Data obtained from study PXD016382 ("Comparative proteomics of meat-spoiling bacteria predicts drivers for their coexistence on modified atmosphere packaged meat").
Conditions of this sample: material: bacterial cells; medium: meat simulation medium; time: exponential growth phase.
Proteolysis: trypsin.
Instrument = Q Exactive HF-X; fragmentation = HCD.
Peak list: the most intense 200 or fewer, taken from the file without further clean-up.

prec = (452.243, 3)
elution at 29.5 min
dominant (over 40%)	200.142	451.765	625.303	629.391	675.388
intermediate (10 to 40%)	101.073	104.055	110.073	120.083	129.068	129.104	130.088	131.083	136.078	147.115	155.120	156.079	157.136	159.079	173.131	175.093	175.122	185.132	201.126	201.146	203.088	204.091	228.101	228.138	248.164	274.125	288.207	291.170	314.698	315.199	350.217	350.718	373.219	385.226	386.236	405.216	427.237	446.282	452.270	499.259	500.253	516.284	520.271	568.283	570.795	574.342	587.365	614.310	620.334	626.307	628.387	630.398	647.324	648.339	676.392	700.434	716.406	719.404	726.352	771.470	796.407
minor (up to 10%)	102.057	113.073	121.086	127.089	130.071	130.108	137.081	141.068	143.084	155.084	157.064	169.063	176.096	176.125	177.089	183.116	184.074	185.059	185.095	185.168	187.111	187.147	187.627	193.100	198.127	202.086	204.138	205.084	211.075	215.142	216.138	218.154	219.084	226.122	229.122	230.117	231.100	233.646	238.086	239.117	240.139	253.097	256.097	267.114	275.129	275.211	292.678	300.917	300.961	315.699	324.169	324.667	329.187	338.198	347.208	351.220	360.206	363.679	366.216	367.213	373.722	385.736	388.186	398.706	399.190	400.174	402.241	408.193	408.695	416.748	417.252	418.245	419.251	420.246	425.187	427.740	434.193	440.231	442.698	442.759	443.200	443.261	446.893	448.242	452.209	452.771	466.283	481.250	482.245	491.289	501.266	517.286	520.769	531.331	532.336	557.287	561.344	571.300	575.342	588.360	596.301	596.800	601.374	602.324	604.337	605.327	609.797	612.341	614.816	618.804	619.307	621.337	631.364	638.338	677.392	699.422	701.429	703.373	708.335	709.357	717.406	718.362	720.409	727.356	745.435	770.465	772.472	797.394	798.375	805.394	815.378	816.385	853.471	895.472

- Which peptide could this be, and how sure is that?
  KSSVNITGYNSGK, near certain

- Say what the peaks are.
  129.104 -> y1-H2O | 130.088 -> y1-NH3 | 130.108 -> y1-H2O isotope | 136.078 -> immonium Y | 137.081 -> immonium Y isotope | 143.084 -> b3-H2O 2+ | 147.115 -> y1 | 187.111 -> y2-NH3 | 198.127 -> b2-H2O | 204.138 -> y2 | 216.138 -> b2 | 291.170 -> y3 | 363.679 -> y7 2+ | 388.186 -> y4-NH3 | 402.241 -> b4 | 405.216 -> y4 | 499.259 -> b5-NH3 | 516.284 -> b5 | 517.286 -> b5 isotope | 568.283 -> y5 | 612.341 -> b6-NH3 | 625.303 -> y6 | 626.307 -> y6 isotope | 726.352 -> y7 | 727.356 -> y7 isotope

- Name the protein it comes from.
  Ribonuclease HIII (rnhC, A0AAW8RFX8, Carnobacterium divergens), residues 38 to 50.

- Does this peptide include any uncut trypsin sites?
  1, located after K1.